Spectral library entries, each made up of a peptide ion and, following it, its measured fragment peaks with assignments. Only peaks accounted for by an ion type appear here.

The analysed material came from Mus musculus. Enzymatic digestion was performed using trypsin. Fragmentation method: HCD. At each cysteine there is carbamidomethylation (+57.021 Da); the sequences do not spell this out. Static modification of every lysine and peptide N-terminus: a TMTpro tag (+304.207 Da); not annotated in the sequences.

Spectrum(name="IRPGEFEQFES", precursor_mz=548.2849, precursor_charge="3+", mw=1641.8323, mass=[631.35, 120.08, 704.88, 567.32, 769.40, 217.08, 502.80, 277.12, 1261.69, 429.26, 1133.63, 696.37, 249.12, 622.84, 364.15, 235.09, 622.34, 1233.69, 840.49, 305.21, 542.28, 287.70, 760.89], rel=[100, 63, 37, 34, 17, 17, 11, 6, 6, 5, 5, 3, 3, 3, 2, 2, 2, 2, 1, 1, 1, 1, 1], ion=["b8++", "F immonium", "b9++", "b7++", "b10++", "y2-H2O+", "b6++", "internal EF", "b8+", "b5++", "b7+", "b9-NH3++", "internal EF-CO", "b8-NH3++", "y3-H2O+", "y2+", "b8-H2O++", "a8+", "b5-NH3+", "whole tag", "p-H2O+++", "b2++", "b10-NH3++"])
ID confidence: 99%

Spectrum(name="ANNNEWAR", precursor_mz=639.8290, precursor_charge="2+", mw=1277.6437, mass=[175.12, 847.42, 159.09, 631.32, 432.23, 1104.53, 376.25, 903.41, 158.09, 718.38, 229.13, 1033.50, 630.83, 415.21, 490.30, 604.34, 305.21, 272.14, 819.43, 561.28], rel=[100, 71, 41, 40, 37, 35, 23, 21, 21, 17, 16, 16, 13, 12, 12, 11, 11, 11, 10, 9], ion=["y1+", "b5+", "W immonium", "p-NH3++", "y3+", "b7+", "b1+", "y7+", "y1-NH3+", "b4+", "y2-NH3+", "b6+", "p-H2O++", "y3-NH3+", "b2+", "b3+", "whole tag", "y4-H2O++", "a5+", "y4+"])
ID confidence: 99%

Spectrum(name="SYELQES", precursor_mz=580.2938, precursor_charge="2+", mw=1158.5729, mass=[684.35, 797.44, 217.08, 925.49, 555.31, 242.15, 392.25, 656.36, 769.44, 258.11, 345.14, 897.50, 136.08, 235.09, 240.10, 779.43, 527.32, 371.19, 230.11, 305.21, 537.30, 666.34, 363.15], rel=[100, 44, 26, 20, 16, 8, 7, 7, 7, 6, 6, 4, 4, 4, 4, 3, 2, 2, 2, 1, 1, 1, 1], ion=["b3+", "b4+", "y2-H2O+", "b5+", "b2+", "internal LQ", "b1+", "a3+", "a4+", "internal QE", "y3-H2O+", "a5+", "Y immonium", "y2+", "internal QE-H2O", "b4-H2O+", "a2+", "internal ELQ", "internal QE-CO", "whole tag", "b2-H2O+", "b3-H2O+", "y3+"])
ID confidence: 98%

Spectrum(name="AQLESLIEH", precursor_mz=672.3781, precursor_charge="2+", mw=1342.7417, mass=[156.08, 946.55, 833.47, 1188.68, 1059.64, 267.11, 285.12, 746.44, 815.46, 928.54, 504.31, 617.39, 918.56, 398.20, 376.25, 305.21, 598.32, 243.13, 1031.64, 805.47, 1160.68, 589.40], rel=[100, 53, 45, 40, 36, 36, 25, 25, 25, 21, 18, 15, 10, 9, 9, 4, 4, 4, 3, 3, 3, 2], ion=["y1+", "b6+", "b5+", "b8+", "b7+", "y2-H2O+", "y2+", "b4+", "b5-H2O+", "b6-H2O+", "b2+", "b3+", "a6+", "y3+", "b1+", "whole tag", "y5+", "internal LE", "a7+", "a5+", "a8+", "a3+"])
ID confidence: 99%

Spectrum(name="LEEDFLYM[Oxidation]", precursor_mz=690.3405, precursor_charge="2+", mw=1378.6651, mass=[938.48, 791.41, 166.05, 136.08, 1051.56, 329.12, 120.08, 265.12, 910.48, 418.30, 547.34, 305.21, 1023.57, 676.38, 1214.63, 815.32, 1186.63, 390.30, 245.08], rel=[100, 82, 79, 69, 61, 60, 40, 21, 21, 15, 10, 9, 9, 9, 8, 5, 4, 4, 3], ion=["b5+", "b4+", "y1+", "Y immonium", "b6+", "y2+", "F immonium", "y2-CH4SO+", "a5+", "b1+", "b2+", "whole tag", "a6+", "b3+", "b7+", "y6-H2O+", "a7+", "a1+", "internal ED"])
ID confidence: 99%

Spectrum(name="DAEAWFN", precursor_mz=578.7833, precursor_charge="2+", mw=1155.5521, mass=[691.36, 120.08, 159.09, 877.44, 620.32, 849.44, 280.13, 263.10, 663.36, 420.24, 491.28, 1024.51, 306.16, 592.33, 258.12, 673.35, 334.16, 996.51, 859.43], rel=[100, 83, 59, 48, 34, 22, 19, 11, 7, 6, 6, 4, 3, 3, 3, 2, 2, 1, 1], ion=["b4+", "F immonium", "W immonium", "b5+", "b3+", "a5+", "y2+", "y2-NH3+", "a4+", "b1+", "b2+", "b6+", "internal WF-CO", "a3+", "internal AW", "b4-H2O+", "internal WF", "a6+", "b5-H2O+"])
ID confidence: 99%